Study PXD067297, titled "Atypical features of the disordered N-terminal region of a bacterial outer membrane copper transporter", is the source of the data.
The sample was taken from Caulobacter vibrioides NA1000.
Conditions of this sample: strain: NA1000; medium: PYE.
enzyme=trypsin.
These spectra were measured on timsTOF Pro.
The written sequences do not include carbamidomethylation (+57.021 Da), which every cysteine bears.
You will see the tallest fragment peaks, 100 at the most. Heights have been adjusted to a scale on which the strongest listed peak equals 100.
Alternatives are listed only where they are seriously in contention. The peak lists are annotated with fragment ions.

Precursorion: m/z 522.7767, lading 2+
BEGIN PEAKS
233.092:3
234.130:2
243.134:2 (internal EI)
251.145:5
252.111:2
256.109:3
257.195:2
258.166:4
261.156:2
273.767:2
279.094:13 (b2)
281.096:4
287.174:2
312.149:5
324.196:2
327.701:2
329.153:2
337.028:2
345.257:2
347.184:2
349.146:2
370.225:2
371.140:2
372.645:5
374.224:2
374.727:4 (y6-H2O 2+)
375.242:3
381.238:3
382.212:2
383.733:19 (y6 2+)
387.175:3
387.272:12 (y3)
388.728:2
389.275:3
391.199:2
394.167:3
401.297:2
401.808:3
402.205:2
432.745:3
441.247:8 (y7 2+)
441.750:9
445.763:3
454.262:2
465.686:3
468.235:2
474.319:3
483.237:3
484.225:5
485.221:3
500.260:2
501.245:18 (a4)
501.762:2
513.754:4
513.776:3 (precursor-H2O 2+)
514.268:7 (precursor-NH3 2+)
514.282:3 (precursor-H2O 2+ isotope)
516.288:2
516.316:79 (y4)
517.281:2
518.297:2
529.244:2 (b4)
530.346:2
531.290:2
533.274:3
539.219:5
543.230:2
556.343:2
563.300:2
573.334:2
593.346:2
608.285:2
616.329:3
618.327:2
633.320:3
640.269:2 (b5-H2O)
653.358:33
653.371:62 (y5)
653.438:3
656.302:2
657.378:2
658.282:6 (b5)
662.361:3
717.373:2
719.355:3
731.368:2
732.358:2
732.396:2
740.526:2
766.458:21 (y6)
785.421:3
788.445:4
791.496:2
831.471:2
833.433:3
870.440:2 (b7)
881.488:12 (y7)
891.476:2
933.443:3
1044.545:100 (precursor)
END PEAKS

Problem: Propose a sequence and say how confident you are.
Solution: {"YDLHEIVR": 0.99}

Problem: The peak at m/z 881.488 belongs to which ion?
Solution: m/z 881.488, ion y7, the last 7 residues (DLHEIVR), charge 1+.

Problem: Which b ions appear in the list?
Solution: b2, b4, b5 and b7.

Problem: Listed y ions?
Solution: y3, y4, y5, y6 and y7.

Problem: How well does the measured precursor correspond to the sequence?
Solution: The calculated m/z equals 522.7773; accordingly, the error equals -1.1 ppm.